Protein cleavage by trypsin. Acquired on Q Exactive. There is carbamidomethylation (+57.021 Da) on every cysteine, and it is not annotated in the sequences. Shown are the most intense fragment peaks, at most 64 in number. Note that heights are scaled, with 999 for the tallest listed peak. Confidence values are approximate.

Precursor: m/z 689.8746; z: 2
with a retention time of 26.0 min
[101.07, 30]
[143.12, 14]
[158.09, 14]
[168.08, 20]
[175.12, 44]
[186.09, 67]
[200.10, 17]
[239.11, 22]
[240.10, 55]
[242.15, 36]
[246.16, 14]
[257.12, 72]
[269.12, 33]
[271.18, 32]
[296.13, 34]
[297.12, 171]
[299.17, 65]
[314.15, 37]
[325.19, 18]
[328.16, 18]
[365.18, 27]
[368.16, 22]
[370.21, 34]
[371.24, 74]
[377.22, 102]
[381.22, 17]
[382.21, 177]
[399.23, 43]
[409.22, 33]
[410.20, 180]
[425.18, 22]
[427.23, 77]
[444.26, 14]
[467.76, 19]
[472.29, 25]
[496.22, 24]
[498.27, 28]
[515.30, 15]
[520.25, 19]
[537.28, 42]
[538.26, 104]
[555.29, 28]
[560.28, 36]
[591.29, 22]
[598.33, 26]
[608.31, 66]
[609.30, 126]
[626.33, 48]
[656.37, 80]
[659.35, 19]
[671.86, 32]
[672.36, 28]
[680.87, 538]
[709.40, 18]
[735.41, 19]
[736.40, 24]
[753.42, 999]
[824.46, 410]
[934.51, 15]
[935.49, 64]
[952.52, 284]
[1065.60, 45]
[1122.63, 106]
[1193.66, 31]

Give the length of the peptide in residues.
It contains 14 residues.

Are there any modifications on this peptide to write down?
No, none.

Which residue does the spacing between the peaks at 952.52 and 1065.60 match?
Here the gap is 113.08, a match for leucine or isoleucine (L/I) with its residue mass of 113.08.

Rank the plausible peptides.
- QGAGLQAPPSTPVR 99%

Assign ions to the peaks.
101.07	a1+
158.09	a2+
168.08	b2-H2O+
175.12	y1+
186.09	b2+
200.10	int. QA
239.11	b3-H2O+
240.10	b3-NH3+
242.15	int. LQ
257.12	b3+
296.13	b4-H2O+
297.12	b4-NH3+
299.17	int. GLQ
314.15	b4+
370.21	int. AGLQ
371.24	y3+
377.22	y7++
399.23	a5+
409.22	b5-H2O+
410.20	b5-NH3+
427.23	b5+
467.76	y9-H2O++
472.29	y4+
537.28	b6-H2O+
538.26	b6-NH3+
555.29	b6+
598.33	a7+
608.31	b7-H2O+
609.30	b7-NH3+
626.33	b7+
656.37	y6+
680.87	precursor-H2O++
735.41	y7-H2O+
736.40	y7-NH3+
753.42	y7+
824.46	y8+
934.51	y9-H2O+
935.49	y9-NH3+
952.52	y9+
1065.60	y10+
1122.63	y11+
1193.66	y12+

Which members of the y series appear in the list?
y1, y3, y4, y6, y7, y8, y9, y10, y11 and y12.

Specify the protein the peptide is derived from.
Putative transmembrane protein (BN1205_095330, B6K8J1), residues 2976 to 2989.